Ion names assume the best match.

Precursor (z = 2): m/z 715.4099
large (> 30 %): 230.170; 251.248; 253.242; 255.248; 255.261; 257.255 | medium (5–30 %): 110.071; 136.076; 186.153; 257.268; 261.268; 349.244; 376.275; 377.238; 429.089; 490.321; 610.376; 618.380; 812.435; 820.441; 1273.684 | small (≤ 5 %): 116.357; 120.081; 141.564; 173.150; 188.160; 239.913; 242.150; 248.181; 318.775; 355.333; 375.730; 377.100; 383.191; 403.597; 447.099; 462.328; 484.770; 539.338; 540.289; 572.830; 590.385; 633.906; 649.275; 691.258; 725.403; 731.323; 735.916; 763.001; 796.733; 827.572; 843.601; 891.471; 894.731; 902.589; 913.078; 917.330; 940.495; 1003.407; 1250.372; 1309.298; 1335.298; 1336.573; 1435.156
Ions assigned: 230.170 (cleaved tag) | 820.441 (b5) | 349.244 (a1) | 610.376 (y3) | 377.238 (b1) | 376.275 (y1) | 490.321 (b2) | 812.435 (y5) | 618.380 (b3) | 136.076 (Imm-Y) | 891.471 (b6) | 940.495 (y6) | 462.328 (a2) | 120.081 (Imm-F) | 590.385 (a3) | 539.338 (y2) | 725.403 (y4)
Putative IDs:
  (tmt)-FLQSDAYK(tmt)	99%
Modified residues: a TMT 6/10/11-plex tag on the N-terminus and a TMT 6/10/11-plex tag on K8
Molecular formula: C61[13C]8H106N12[15N]2O18
Precursor error: +2.4 ppm
Explained intensity: 28%
Bonds covered: 7 of 7
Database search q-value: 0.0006
Protein match: Carotenoid-cleaving dioxygenase, mitochondrial (A0A3Q2DIA0)
Species: Cyprinodon variegatus
Measured neutral mass: 1428.805 Da

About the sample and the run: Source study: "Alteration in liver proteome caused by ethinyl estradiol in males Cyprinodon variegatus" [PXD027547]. Derived from Cyprinodon variegatus. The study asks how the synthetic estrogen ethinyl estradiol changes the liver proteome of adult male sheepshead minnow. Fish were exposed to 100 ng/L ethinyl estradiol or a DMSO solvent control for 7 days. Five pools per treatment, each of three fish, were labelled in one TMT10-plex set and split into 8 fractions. The sample: run type: fraction series; material: liver; sex: male; TMT mix: 5 ethinyl estradiol 100 ng/L pools and 5 solvent control (DMSO) pools; time: 7 days exposure. Enzyme: trypsin. Data were collected on LTQ Orbitrap Elite.